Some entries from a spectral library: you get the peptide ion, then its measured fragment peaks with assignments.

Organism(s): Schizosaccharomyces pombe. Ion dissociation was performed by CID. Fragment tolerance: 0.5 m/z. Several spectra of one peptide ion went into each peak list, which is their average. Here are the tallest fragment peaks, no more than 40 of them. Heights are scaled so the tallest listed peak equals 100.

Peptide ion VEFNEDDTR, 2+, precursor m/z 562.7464
201.10	8	a(2)
229.10	22	b(2)
276.20	21	y(2)
376.20	3	b(3)
391.20	6	y(3)
440.10	3	?
448.70	13	y(7)++
449.30	3	?
473.30	3	b(4)-NH3
490.20	3	b(4)
501.70	3	?
506.20	20	y(4)
507.20	2	y(4) isotope
513.50	3	?
517.60	3	?
527.20	7	?
531.00	4	?
535.50	3	?
536.30	4	?
540.30	3	?
544.40	14	?
545.10	17	?
550.60	9	?
553.10	18	?
554.00	29	prec-H2O++
602.20	4	b(5)-NH3
619.30	4	b(5)
621.30	2	?
635.20	13	y(5)
662.10	3	?
749.30	23	y(6)
750.30	5	y(6) isotope
832.10	4	?
849.30	14	b(7)
850.40	4	b(7) isotope
878.30	3	y(7)-H2O
879.30	4	y(7)-NH3
896.30	100	y(7)
897.40	25	y(7) isotope
1025.40	3	y(8)
Assignment confidence: very strong

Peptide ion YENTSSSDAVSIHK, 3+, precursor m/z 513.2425
202.00	9	?
265.10	18	a(2)
266.00	6	?
293.10	21	b(2)
393.00	5	?
399.30	9	?
447.10	7	?
456.50	6	?
460.00	6	?
460.60	9	?
463.30	5	y(9)-H2O++
464.30	7	?
466.20	7	?
472.30	9	y(9)++
476.90	10	?
478.40	14	b(9)++
481.60	9	?
482.40	8	?
484.40	13	y(4)
485.30	6	?
486.60	8	?
487.50	16	?
552.80	6	?
566.20	8	?
566.90	5	?
578.20	8	b(5)-NH3
583.20	7	?
595.80	6	?
605.60	11	?
614.50	30	y(12)-H2O++
615.50	10	?
623.50	100	y(12)++
624.60	7	?
654.50	9	y(6)
678.80	5	?
679.20	9	?
687.90	13	?
690.40	5	?
725.30	11	?
796.30	8	?
Assignment confidence: very strong

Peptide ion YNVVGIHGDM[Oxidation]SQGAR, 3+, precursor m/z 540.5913
233.10	3	?
261.10	5	b(2)-NH3
278.10	25	b(2)
377.20	11	b(3)
431.20	9	y(4)
446.90	8	?
448.20	4	?
459.20	5	b(4)-NH3
476.20	5	b(4)
487.90	13	y(9)++
504.40	3	?
505.50	4	?
507.00	3	?
507.90	3	?
513.60	5	?
518.40	3	y(5)
519.30	6	?
522.20	10	?
523.00	11	?
524.60	3	?
525.80	4	?
526.50	3	?
527.60	5	?
529.10	7	?
531.00	26	?
532.40	5	?
563.90	4	?
572.90	67	y(11)++
573.40	11	?
613.70	4	?
622.50	99	y(12)++
623.40	15	?
639.80	3	?
640.60	3	?
663.00	3	?
672.00	100	y(13)++
701.50	3	?
729.10	13	y(14)++
729.90	5	?
837.30	3	y(8)
Assignment confidence: very strong

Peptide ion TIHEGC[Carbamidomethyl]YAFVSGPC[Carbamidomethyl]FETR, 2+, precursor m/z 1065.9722
809.30	13	y(6)
861.30	17	b(7)
866.40	37	y(7)
867.40	11	y(7) isotope
932.20	38	b(8)
933.40	11	?
951.70	8	?
952.60	9	?
953.40	71	y(8)
954.40	24	y(8) isotope
958.80	100	y(16)++
959.60	43	?
964.30	10	?
1015.30	14	y(17)++
1047.30	29	?
1048.30	13	?
1052.40	36	y(9)
1053.50	22	y(9) isotope
1134.30	12	?
1178.20	70	b(10)
1179.30	21	b(10) isotope
1199.40	29	y(10)
1200.50	14	y(10) isotope
1226.50	11	?
1247.30	11	?
1265.30	21	b(11)
1266.40	10	b(11) isotope
1270.60	25	y(11)
1290.70	16	?
1291.70	14	?
1292.30	11	?
1322.20	8	?
1341.40	8	?
1396.10	14	?
1397.20	10	?
1405.00	8	?
1433.50	11	y(12)
1650.50	26	y(14)
1651.60	17	y(14) isotope
1779.60	11	y(15)
Assignment confidence: very strong

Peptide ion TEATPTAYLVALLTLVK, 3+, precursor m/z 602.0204
231.10	9	b(2)
323.40	14	?
359.20	15	y(3)
403.30	9	b(4)
460.30	64	y(4)
461.30	11	y(4) isotope
474.70	18	b(9)++
524.40	32	b(10)++
557.30	9	?
559.80	32	b(11)++
566.40	19	?
573.40	27	y(5)
574.30	10	y(5) isotope
575.40	19	?
582.50	25	?
583.30	47	b(6)-H2O
584.30	51	?
585.30	14	?
592.20	13	?
616.40	26	b(12)++
672.70	40	b(13)++
673.30	21	?
686.40	24	y(6)
714.50	11	b(14)-H2O++
723.60	22	b(14)++
757.50	25	y(7)
758.40	12	y(7) isotope
771.10	63	b(15)-H2O++
771.60	16	?
778.70	10	y(15)-H2O++
780.00	15	b(15)++
787.40	17	y(15)++
817.40	11	b(8)-H2O
820.40	9	b(16)-H2O++
829.40	100	b(16)++
830.40	15	?
835.40	15	b(8)
856.60	16	y(8)
948.70	12	?
1231.50	10	?
Assignment confidence: very strong